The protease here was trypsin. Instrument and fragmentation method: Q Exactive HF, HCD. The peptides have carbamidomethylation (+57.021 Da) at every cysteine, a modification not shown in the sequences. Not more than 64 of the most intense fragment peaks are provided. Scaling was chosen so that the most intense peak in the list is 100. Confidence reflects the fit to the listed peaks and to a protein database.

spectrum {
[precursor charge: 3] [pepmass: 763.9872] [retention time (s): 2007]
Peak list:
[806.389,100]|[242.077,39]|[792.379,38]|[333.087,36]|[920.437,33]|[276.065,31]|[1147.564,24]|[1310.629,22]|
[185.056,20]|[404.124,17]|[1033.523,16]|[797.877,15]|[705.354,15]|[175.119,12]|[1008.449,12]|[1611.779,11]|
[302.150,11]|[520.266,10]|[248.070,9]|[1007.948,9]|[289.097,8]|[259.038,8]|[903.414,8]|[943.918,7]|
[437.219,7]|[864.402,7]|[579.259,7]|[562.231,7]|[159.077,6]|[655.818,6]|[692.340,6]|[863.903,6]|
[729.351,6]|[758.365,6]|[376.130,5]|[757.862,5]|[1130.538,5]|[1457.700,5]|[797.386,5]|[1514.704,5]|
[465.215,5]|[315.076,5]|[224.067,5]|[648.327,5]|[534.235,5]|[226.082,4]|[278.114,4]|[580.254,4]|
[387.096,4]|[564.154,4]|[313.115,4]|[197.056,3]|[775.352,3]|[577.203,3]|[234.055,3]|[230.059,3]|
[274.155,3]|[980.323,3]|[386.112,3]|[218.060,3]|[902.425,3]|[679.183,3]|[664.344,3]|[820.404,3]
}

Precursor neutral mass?
2288.940 Da, i.e. (m/z − 1.00728) × 3.

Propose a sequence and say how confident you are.
DCGACDPGFYNLQSGQGCKR (prob. 0.99)

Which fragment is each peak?
175.119,y1
520.266,y4
648.327,y5
792.379,y7
920.437,y8
1033.523,y9
1147.564,y10
1310.629,y11
655.818,y11(2+)
1457.700,y12
729.351,y12(2+)
1514.704,y13
757.862,y13(2+)
1611.779,y14
806.389,y14(2+)
863.903,y15(2+)
943.918,y16(2+)
1007.948,y18(2+)
276.065,b2
333.087,b3
404.124,b4
564.154,b5
679.183,b6
980.323,b9
775.352,y7-NH3
902.425,y8-H2O
903.414,y8-NH3
1130.538,y10-NH3
797.386,y14-H2O(2+)
797.877,y14-NH3(2+)
315.076,b3-H2O
386.112,b4-H2O
248.070,a2
376.130,a4
218.060,internal CG
278.114,internal YN
289.097,internal CGA
302.150,internal PGF
465.215,internal PGFY
579.259,internal PGFYN
692.340,internal PGFYNL
758.365,y13(2+) M+1
864.402,y15(2+) M+1
1008.449,y18(2+) M+1

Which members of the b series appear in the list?
b2, b3, b4, b5, b6 and b9.

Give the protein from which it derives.
Laminin subunit gamma-1 (A0A8D1DTR8), residues 914 to 933; the same sequence is also encoded elsewhere (other genes: 3).

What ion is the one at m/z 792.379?
m/z 792.379, ion y7, the last 7 residues (SGQGCKR), charge 1+.

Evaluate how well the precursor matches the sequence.
From the calculated m/z, 763.9860, an error of +1.6 ppm follows.